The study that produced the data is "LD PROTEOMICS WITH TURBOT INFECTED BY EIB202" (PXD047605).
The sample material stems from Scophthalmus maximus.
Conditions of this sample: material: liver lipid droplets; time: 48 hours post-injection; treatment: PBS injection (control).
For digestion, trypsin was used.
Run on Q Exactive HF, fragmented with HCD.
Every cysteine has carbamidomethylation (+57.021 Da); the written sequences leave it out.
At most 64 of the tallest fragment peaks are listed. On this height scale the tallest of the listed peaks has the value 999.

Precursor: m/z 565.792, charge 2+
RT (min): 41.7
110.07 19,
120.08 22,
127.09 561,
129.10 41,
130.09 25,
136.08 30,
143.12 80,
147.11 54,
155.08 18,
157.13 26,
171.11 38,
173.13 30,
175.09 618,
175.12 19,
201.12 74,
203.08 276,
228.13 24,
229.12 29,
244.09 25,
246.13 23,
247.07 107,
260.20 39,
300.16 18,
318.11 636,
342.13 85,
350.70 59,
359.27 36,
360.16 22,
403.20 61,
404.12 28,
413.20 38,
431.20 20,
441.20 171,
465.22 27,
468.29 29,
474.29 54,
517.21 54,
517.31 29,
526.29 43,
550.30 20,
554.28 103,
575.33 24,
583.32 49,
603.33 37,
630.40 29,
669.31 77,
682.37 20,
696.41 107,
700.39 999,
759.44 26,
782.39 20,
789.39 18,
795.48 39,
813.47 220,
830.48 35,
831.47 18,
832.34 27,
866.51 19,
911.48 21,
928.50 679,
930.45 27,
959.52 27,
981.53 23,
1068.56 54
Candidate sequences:
1) AMDLPEDVIK (almost certain)
Elemental formula: C49H83N11O17S
Calculated mass: 1129.5689 Da
Intensity explained: 71%
Bond coverage: 8 of 9
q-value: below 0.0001
Measured neutral mass: 1129.569 Da
Assigned peaks:
129.10 → y1-H2O
130.09 → y1-NH3
147.11 → y1
175.09 → a2
201.12 → internal DL-CO
203.08 → b2
229.12 → internal DL
247.07 → internal MD
260.20 → y2
318.11 → b3
342.13 → internal PED
350.70 → y6++
359.27 → y3
360.16 → internal MDL
403.20 → a4
431.20 → b4
441.20 → internal PEDV
474.29 → y4
554.28 → internal PEDVI
603.33 → y5
682.37 → y6-H2O
700.39 → y6
813.47 → y7
928.50 → y8
Likely interfering peptide: ICDQISDAVLDAHLK/3 at m/z 566.62, with y4 468.29, b4 517.21, y5 583.32, y6 696.41, y8 866.51, y9 981.53